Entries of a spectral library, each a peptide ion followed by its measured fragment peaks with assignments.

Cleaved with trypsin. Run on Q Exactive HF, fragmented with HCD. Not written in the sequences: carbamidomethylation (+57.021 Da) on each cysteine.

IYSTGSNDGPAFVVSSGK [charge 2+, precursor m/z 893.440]
100.735 <7>  128.492 <7>
129.102 <13> [y1-18]  135.481 <7>
136.076 <55> [imm(Y)]  147.113 <18> [y1]
175.119 <10>  201.622 <7>
204.134 <20> [y2]  225.538 <9>
239.106 <13>  244.165 <14>
249.159 <100> [a2]  277.154 <37> [b2]
291.167 <17> [y3]  295.394 <8>
302.120 <8>  334.142 <10>
378.198 <87> [y4]  477.267 <46> [y5]
576.334 <40> [y6]  665.061 <8>
723.403 <25> [y7]  891.494 <30> [y9]
948.512 <72> [y10]  1063.540 <33> [y11]
1177.586 <25> [y12]  1264.620 <16> [y13]
1321.634 <22> [y14]  1422.679 <12> [y15]
1509.705 <29> [y16]
Confidence: very high, 99%

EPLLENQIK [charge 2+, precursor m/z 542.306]
101.071 <6> [imm(Q)]  120.081 <21>
129.102 <23> [y1-18]  130.086 <21> [y1-17]
136.076 <10>  147.113 <28> [y1]
159.091 <4>  171.113 <4>
175.119 <12>  181.097 <45>
183.149 <16> [int. PL-28]  197.128 <4>
199.108 <13> [a2]  199.180 <34> [int. LL-28]
209.092 <51> [b2-18]  211.144 <6> [int. PL]
215.139 <4> [int. LE-28]  226.082 <8> [int. EN-18]
227.175 <6> [int. LL]  243.109 <21> [int. NQ]
243.133 <10> [int. LE]  244.092 <5> [int. EN]
260.197 <21> [y2]  272.171 <3>
294.181 <27>  316.064 <4>
322.176 <11> [b3-18]  337.115 <5>
354.141 <19> [int. ENQ-18]  356.192 <7> [int. NQI]
357.178 <4> [int. LEN]  369.224 <18>
370.247 <3> [y3-18]  371.228 <12> [y3-17]
372.151 <22> [int. ENQ]  374.204 <5>
388.255 <8> [y3]  407.265 <24>
427.096 <3>  429.092 <4>
435.261 <8> [b4-18]  457.240 <3>
467.225 <4>  467.261 <4>
468.208 <4>  477.783 <5> [y8^2]
485.235 <19> [int. LENQ]  485.272 <8> [y4-17]
495.217 <4>  502.298 <50> [y4]
553.299 <3>  564.305 <4> [b5-18]
581.294 <4>  596.303 <3>
598.320 <11>  613.331 <22> [y5-18]
614.317 <8> [y5-17]  621.773 <5>
631.341 <100> [y5]  642.309 <3>
727.401 <3> [y6-17]  744.425 <72> [y6]
806.402 <5> [b7-18]  857.508 <40> [y7]
Confidence: very high, 99%

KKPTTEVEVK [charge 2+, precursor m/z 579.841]
108.024 <3>  120.081 <5>
129.049 <3>  129.102 <93> [y1-18]
129.117 <2>  130.086 <8> [y1-17]
136.080 <6>  139.143 <3>
145.097 <2>  147.113 <23> [y1]
159.112 <3>  171.112 <6>
173.128 <4>  174.597 <2>
175.119 <4>  196.193 <2>
201.124 <3>  218.150 <5>
222.160 <10>  225.488 <4>
240.171 <8> [b2-17]  244.129 <3>
246.181 <18> [y2]  249.347 <3>
251.102 <5>  257.197 <18> [b2]
263.317 <3>  272.497 <3>
273.165 <3>  294.180 <5>
302.102 <3>  308.163 <3>
334.139 <4>  357.214 <5> [y3-18]
375.224 <5> [y3]  379.201 <8>
418.266 <8>  429.198 <8> [int. PTTE]
451.745 <11> [y8^2]  454.303 <5>
474.292 <7> [y4]  510.257 <4>
515.794 <8> [y9^2]  516.294 <8> [y9^2 iso1]
528.267 <10> [int. PTTEV]  542.246 <3>
628.362 <3>  639.300 <5>
657.310 <20> [int. PTTEVE]  704.383 <8> [y6]
756.376 <10>  759.330 <4>
785.406 <3>  805.426 <10> [y7]
884.465 <5> [y8-18]  902.483 <100> [y8]
907.691 <3>  1013.564 <3>
1030.573 <4> [y9]
Confidence: very high, 99%

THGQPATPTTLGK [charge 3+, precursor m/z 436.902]
110.072 <10> [imm(H)]  115.087 <5>
129.103 <22> [y1-18]  130.086 <10> [y1-17]
136.076 <20>  147.113 <11> [y1]
157.097 <9>  167.093 <6> [int. HG-28]
169.061 <4>  171.113 <8> [int. LG]
173.092 <4> [int. AT]  175.119 <9>
181.097 <5> [int. TP-18]  186.087 <5> [int. GQ]
186.124 <8> [y2-18]  195.088 <12> [int. HG]
199.108 <6> [int. TP]  204.134 <24> [y2]
205.101 <4>  210.950 <5>
211.119 <5> [a2]  222.088 <7>
238.616 <9>  239.114 <31> [b2]
247.130 <5>  249.159 <4>
261.127 <16> [b5^2]  270.145 <12> [int. PAT]
282.145 <14> [int. TPT-18]  296.136 <10> [b3]
296.645 <9> [b6^2]  300.156 <10> [int. TPT]
303.214 <5>  308.687 <19> [y6^2]
313.162 <7>  317.218 <16> [y3]
322.169 <4>  323.147 <7> [int. HGQ]
324.168 <5>  347.169 <10> [b7^2]
350.206 <4> [y7-18^2]  351.141 <4>
372.693 <6>  385.244 <6>
395.229 <5>  396.199 <8> [a4]
397.217 <8>  413.240 <4> [int. PTTL]
418.266 <18> [y4]  424.194 <100> [b4]
430.899 <4> [parent-18^3]  434.246 <4> [y9-18^2]
450.208 <5>  478.734 <4>
519.314 <16> [y5]  529.299 <5>
592.284 <14> [b6]  595.284 <5>
596.285 <6>  598.356 <6> [y6-18]
616.367 <54> [y6]  639.309 <6>
640.311 <7>  717.414 <16> [y7]
Confidence: very high, 99%